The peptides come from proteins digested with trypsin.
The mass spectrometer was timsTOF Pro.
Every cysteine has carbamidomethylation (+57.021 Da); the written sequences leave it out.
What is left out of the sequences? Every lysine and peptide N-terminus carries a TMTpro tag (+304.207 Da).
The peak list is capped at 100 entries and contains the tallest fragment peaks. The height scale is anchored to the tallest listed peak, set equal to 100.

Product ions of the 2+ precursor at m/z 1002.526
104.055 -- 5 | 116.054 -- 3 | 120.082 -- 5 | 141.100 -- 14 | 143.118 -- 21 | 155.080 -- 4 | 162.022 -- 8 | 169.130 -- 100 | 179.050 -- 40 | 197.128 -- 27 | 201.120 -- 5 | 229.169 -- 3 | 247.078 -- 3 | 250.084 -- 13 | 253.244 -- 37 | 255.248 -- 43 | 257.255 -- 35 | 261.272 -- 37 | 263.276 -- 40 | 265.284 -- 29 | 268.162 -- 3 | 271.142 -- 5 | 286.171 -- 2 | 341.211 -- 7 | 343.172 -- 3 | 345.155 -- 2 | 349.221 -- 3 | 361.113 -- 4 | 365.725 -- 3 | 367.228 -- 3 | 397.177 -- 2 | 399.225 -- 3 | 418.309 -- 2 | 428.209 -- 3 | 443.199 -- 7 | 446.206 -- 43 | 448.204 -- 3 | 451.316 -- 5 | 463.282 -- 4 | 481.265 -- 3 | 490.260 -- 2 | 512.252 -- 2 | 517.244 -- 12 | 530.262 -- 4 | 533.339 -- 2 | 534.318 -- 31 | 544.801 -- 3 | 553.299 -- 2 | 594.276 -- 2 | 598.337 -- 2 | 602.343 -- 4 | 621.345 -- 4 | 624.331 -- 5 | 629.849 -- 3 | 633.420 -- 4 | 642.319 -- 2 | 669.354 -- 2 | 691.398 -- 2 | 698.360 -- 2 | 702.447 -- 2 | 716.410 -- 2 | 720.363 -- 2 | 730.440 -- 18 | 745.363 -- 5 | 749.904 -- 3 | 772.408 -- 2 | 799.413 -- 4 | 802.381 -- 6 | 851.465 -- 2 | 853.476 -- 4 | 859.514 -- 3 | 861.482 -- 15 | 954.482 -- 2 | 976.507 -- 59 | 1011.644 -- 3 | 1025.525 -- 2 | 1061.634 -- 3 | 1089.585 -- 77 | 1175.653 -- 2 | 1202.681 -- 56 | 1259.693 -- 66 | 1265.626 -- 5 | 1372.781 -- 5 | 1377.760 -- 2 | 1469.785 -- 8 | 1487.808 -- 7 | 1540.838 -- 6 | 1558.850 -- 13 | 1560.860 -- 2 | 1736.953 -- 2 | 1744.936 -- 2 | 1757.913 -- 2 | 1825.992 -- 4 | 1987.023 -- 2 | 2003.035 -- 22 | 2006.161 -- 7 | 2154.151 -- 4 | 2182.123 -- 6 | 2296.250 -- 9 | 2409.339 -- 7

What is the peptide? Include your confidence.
{"SAAPVMDLLGLDAPVAC": "99%"}

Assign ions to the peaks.
- 1089.585: b8
- 1259.693: b10
- 976.507: b7
- 1202.681: b9
- 446.206: y4
- 179.050: y1
- 534.318: b3
- 197.128: internal PV
- 730.440: b5
- 861.482: b6
- 1558.850: b13
- 250.084: y2
- 517.244: y5
- 1469.785: b12-H2O
- 1487.808: b12
- 802.381: y8
- 1540.838: b13-H2O
- 1372.781: b11
- 104.055: imm M
- 745.363: y7
- 1825.992: b16
- 463.282: b2
- 399.225: internal DLLG
- 702.447: a5
- 1736.953: b15-H2O